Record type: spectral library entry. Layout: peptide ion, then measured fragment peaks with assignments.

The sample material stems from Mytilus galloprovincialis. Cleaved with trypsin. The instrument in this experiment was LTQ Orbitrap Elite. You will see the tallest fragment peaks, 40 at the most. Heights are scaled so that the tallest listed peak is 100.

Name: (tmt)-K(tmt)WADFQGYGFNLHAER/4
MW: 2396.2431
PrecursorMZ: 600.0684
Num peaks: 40
110.0711 37 H immonium
120.0805 100 F immonium
136.0757 79 Y immonium
175.1190 34 y1
177.1017 9
209.1031 17 int(HA)
230.1705 14 whole tag
253.2415 34
257.2552 29
259.2743 38
375.1986 40 y3
495.2307 14 y4-NH3
512.2569 60 y4
621.1053 10
625.3414 25 y5
646.3620 10 b7^2
721.1656 8
739.3849 48 y6
748.6968 9
784.9609 10
926.4481 10 y8-NH3
943.4756 39 y8
959.5729 24 b4
1146.8096 9
1163.5521 15 y10
1184.0542 15
1216.7490 13
1292.7212 8
1314.2078 9
1384.0244 11
1391.2258 8
1470.3113 11
1485.6902 11
1499.5159 9
1551.5432 11
1569.5291 10
1757.2975 11
1871.5162 14
1968.4116 11
1988.1281 14
ID confidence: 99%

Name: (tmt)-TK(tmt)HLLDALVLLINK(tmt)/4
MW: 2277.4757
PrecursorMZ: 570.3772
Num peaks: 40
230.1703 38 whole tag
253.2417 29
255.2605 25
259.2745 43
261.2682 44
376.2752 22 y1
423.4201 8
473.2890 12 y2-NH3
490.3189 100 y2
501.2853 9
583.8684 12 b6^2
603.4020 97 y3
646.5079 11
689.3174 10
689.5365 8
709.6196 8
716.4891 42 y4
829.5693 14 y5
879.4557 8
1121.6873 11
1136.0089 8
1183.4248 9
1203.6763 8
1237.7625 8 b7
1270.6001 8
1274.0125 8
1284.1599 9
1294.3606 9
1316.8397 9
1326.2905 9
1396.8623 8
1479.6946 9
1624.9880 12
1634.2261 11
1722.9290 10
1768.7092 10
1789.8975 11
1918.9344 11
1967.3141 16
1982.4412 11
ID confidence: 99%